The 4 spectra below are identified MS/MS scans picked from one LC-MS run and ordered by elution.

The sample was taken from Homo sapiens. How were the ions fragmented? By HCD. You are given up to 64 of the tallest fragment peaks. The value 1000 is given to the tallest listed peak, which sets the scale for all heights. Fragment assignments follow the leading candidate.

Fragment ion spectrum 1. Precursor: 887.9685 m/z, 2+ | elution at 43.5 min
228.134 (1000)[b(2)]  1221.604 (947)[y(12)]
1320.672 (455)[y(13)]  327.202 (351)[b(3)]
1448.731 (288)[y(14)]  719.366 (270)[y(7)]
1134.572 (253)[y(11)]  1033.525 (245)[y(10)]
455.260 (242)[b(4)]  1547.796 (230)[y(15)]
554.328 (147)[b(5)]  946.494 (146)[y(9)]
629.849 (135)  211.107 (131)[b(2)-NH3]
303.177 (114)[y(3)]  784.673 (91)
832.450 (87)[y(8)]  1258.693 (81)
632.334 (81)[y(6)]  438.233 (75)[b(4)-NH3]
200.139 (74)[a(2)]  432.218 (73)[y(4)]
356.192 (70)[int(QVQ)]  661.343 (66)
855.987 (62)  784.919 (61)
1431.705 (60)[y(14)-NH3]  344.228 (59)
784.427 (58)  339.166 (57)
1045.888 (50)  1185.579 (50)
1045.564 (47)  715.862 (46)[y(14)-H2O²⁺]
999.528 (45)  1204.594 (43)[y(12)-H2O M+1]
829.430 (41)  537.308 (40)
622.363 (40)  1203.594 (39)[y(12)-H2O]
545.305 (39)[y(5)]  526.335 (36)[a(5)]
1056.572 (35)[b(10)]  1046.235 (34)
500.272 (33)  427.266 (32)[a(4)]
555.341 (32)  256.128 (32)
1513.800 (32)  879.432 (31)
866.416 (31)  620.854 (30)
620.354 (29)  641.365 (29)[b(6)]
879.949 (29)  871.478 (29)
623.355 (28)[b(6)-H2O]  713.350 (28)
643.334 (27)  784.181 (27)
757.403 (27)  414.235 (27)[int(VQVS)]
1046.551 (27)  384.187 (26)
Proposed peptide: VQVQVSTSNISSLEGAR - secure
Bond coverage: 13 of 16

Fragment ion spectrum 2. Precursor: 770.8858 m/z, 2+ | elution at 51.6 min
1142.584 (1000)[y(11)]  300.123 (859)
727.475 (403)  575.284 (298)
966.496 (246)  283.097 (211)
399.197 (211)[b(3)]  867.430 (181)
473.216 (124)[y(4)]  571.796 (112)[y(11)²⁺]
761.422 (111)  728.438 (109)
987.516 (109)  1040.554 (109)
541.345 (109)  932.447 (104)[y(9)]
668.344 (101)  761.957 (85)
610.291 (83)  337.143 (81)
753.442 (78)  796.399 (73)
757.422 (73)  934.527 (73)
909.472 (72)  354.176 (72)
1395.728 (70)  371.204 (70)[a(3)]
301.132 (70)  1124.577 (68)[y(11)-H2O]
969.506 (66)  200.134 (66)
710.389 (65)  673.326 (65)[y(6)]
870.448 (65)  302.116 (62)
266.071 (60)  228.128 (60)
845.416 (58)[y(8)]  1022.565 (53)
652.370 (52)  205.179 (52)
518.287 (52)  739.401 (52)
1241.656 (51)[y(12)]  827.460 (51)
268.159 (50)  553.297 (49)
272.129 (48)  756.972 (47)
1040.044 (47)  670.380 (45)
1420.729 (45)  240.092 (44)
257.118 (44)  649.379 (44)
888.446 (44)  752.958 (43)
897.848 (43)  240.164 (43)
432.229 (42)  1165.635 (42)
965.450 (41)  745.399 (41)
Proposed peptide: [Carbamyl]-QQVPLSTATVSMVH - probable
Bond coverage: 6 of 13

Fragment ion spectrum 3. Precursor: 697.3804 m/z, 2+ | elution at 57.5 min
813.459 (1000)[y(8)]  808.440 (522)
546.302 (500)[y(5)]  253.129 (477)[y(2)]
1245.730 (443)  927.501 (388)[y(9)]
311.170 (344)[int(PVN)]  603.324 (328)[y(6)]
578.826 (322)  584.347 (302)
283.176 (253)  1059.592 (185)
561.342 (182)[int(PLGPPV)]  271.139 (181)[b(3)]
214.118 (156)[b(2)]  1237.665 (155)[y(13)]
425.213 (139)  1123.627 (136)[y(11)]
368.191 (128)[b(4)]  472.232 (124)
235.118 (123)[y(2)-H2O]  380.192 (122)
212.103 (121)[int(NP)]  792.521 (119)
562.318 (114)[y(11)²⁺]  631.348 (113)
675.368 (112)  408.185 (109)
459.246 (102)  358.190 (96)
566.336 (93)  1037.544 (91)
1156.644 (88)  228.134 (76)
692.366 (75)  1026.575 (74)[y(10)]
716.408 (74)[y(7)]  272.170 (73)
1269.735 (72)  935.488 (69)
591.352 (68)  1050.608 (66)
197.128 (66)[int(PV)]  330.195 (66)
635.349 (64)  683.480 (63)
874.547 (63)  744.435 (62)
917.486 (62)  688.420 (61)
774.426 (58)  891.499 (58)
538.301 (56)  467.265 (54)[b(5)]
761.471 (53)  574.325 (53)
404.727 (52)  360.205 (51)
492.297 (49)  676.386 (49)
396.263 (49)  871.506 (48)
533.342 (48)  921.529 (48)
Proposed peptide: [Carbamyl]-IGGPVNPLGPPVPH - secure
Bond coverage: 10 of 13

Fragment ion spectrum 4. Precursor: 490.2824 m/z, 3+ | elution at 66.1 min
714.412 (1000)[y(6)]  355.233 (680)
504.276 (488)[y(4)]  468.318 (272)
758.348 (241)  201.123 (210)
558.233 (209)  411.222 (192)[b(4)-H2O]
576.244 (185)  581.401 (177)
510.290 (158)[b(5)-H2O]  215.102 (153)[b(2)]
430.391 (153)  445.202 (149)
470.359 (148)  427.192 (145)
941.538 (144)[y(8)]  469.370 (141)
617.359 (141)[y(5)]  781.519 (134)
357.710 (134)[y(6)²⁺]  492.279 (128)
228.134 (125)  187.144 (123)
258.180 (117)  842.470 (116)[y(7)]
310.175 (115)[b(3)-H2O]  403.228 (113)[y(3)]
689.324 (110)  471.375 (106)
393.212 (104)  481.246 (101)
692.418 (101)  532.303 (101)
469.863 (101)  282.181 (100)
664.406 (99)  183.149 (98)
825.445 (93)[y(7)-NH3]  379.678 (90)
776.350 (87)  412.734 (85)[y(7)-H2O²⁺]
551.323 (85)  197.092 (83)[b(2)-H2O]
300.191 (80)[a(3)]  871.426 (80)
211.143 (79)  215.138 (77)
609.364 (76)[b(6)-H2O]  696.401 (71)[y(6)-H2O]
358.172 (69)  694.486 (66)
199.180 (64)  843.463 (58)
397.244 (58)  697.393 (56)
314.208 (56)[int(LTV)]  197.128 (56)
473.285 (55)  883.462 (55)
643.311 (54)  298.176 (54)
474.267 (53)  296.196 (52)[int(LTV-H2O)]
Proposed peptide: [Acetyl]-ATLTVVQPLTLDR - secure
Bond coverage: 7 of 12